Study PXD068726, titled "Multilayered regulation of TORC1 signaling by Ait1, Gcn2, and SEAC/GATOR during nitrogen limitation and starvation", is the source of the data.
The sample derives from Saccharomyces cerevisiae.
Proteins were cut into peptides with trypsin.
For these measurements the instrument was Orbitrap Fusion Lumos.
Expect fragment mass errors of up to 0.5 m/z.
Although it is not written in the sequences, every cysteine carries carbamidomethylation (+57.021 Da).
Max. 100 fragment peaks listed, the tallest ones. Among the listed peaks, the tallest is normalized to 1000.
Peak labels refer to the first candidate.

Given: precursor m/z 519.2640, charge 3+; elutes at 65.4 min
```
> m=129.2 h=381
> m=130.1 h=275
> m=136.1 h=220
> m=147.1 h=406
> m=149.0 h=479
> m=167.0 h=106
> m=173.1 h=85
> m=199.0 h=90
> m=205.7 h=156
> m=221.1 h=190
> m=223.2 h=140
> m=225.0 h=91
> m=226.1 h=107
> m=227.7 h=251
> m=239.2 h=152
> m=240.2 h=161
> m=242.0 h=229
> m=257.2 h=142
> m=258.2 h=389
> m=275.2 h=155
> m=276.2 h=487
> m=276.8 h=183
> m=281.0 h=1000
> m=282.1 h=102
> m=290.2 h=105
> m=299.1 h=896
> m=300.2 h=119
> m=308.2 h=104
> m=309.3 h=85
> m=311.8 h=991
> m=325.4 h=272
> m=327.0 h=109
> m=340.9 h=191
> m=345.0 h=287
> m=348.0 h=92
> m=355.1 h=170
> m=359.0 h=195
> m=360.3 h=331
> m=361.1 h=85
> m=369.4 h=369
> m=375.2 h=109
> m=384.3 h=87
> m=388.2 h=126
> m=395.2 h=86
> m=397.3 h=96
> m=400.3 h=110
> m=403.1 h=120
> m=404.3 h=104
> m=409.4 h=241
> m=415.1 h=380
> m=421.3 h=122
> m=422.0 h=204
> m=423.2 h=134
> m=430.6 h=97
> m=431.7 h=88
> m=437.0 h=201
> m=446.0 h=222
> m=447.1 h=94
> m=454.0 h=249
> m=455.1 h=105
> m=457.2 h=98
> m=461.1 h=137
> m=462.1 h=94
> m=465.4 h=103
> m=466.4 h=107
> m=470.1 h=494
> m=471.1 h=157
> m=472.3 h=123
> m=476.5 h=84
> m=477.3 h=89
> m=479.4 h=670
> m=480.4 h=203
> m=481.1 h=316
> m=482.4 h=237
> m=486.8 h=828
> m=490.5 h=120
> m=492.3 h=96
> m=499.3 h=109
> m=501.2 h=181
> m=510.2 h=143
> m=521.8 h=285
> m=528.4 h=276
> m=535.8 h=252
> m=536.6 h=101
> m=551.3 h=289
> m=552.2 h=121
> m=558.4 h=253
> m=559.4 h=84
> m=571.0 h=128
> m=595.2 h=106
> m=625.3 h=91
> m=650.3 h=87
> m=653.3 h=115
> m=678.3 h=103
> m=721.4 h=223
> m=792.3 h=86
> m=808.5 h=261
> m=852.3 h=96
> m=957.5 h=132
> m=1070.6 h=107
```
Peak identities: [(147.1, "y1 +K"), (275.2, "y2 +Q"), (388.2, "y3 +L"), (501.2, "y4 +L"), (558.4, "y5 +G"), (721.4, "y6 +Y"), (808.5, "y7 +S"), (528.4, "b9^2"), (129.2, "y1-H2O"), (257.2, "y2-H2O"), (240.2, "b2-H3PO4"), (551.3, "b5-H3PO4"), (276.2, "b5-H3PO4^2"), (369.4, "b7-H3PO4^2"), (957.5, "b9-H3PO4"), (479.4, "b9-H3PO4^2"), (486.8, "parent-H3PO4^3"), (136.1, "Y immonium"), (552.2, "b5-H3PO4+i"), (559.4, "y5+i")]
Proposed sequence: T[Phospho]RSHSVSYGLLQK (confidence 0.95)
Modifications: phosphorylation on T1
Chemical formula: C64H107N20O23P
Explained intensity: 28%
Protein: HMG2-induced ER-remodeling protein 1 (HER1, Q12276)
Protein positions: 98-110
Organism: Saccharomyces cerevisiae
Precursor neutral mass: 1554.770 Da